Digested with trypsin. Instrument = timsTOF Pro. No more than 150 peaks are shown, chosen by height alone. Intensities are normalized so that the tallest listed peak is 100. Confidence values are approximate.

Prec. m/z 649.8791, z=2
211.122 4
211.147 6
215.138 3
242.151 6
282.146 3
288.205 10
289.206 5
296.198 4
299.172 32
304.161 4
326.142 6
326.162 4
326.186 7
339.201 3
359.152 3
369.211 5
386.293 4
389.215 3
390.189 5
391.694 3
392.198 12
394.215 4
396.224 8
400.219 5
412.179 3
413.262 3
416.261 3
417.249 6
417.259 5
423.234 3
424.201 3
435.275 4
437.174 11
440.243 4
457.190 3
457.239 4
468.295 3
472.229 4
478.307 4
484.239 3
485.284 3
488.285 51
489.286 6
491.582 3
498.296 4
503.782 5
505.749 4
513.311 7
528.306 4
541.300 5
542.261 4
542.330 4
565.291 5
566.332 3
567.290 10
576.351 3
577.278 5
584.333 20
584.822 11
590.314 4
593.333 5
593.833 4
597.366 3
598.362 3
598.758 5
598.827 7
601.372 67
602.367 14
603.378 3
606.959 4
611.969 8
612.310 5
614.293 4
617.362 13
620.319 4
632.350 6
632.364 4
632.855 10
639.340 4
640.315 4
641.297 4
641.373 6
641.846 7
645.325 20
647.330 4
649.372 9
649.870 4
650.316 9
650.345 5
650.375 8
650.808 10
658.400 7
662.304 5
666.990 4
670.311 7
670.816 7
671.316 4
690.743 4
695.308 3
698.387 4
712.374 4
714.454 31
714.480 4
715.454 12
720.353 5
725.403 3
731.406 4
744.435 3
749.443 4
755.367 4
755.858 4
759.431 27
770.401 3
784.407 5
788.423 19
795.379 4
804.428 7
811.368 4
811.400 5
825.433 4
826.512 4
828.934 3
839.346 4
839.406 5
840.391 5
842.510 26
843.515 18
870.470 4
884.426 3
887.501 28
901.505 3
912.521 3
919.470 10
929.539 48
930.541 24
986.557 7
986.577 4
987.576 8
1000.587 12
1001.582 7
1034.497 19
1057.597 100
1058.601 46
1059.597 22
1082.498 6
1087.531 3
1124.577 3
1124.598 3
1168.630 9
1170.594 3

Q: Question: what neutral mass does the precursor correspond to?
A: M = (m/z − 1.00728) × 2 = 1297.744 Da.

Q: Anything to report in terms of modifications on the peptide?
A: None to report.

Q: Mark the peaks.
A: y2 +IR 288.205 | y3 +E 417.249 | y4 +A 488.285 | y5 +I 601.372 | y6 +I 714.454 | y7 +Q 842.510 | y8 +S 929.539 | y9 +A 1000.587 | y10 +G 1057.597 | y11^2 +Q 593.333 | b2 +LQ 242.151 | b3 +G 299.172 | b5 +AS 457.239 | b7 +QI 698.387 | y3-NH3 400.219 | y5-NH3 584.333 | y8-NH3 912.521 | y11-NH3 1168.630 | y11-NH3^2 584.822 | b3-NH3 282.146 | b6-H2O 567.290 | precursor-NH3^2 641.373 | y4 iso1 489.286 | y11^2 iso1 593.833 | y6 iso1 715.454 | y7 iso1 843.515 | y8 iso1 930.541 | y9 iso1 1001.582 | y10 iso1 1058.601 | y10 iso2 1059.597

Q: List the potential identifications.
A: LQGASQIIAEIR (99%)

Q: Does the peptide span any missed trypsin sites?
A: Count: 0.

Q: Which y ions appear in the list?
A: y2, y3, y4, y5, y6, y7, y8, y9, y10 and y11.

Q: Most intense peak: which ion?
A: The peak at m/z 1057.597 is y10: the last 10 residues (GASQIIAEIR), charge 1+.

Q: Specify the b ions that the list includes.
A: b2, b3, b5 and b7.